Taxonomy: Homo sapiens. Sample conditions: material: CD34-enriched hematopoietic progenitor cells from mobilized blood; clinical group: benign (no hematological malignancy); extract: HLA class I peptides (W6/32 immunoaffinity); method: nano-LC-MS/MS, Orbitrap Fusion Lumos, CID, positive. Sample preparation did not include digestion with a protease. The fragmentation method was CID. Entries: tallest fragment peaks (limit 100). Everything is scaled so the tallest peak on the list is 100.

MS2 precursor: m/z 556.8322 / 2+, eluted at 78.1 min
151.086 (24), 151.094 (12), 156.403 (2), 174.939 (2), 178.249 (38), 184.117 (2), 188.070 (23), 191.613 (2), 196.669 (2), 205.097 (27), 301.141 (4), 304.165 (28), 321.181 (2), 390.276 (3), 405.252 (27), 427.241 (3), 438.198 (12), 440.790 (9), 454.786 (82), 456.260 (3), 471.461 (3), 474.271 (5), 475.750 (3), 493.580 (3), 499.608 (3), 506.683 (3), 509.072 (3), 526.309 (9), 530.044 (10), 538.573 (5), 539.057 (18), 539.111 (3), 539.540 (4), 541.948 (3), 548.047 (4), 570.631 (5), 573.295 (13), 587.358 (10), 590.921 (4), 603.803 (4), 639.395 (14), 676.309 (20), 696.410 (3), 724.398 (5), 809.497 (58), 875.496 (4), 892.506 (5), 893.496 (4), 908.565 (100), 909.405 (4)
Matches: {"RQAAVLGLVW": 0.99}
Chemical formula: C52H85N15O12 | Calculated monoisotopic mass: 1111.6502 Da | Precursor error: -0.3 ppm | Taxon: Homo sapiens | Measured neutral mass: 1111.650 Da
Peak labels: 205.097 [y(1)], 304.165 [y(2)], 474.271 [y(4)], 587.358 [y(5)], 427.241 [b(4)], 526.309 [b(5)], 639.395 [b(6)], 696.410 [b(7)], 809.497 [b(8)], 405.252 [b(8) 2+], 908.565 [b(9)], 454.786 [b(9) 2+], 456.260 [y(4)-H2O]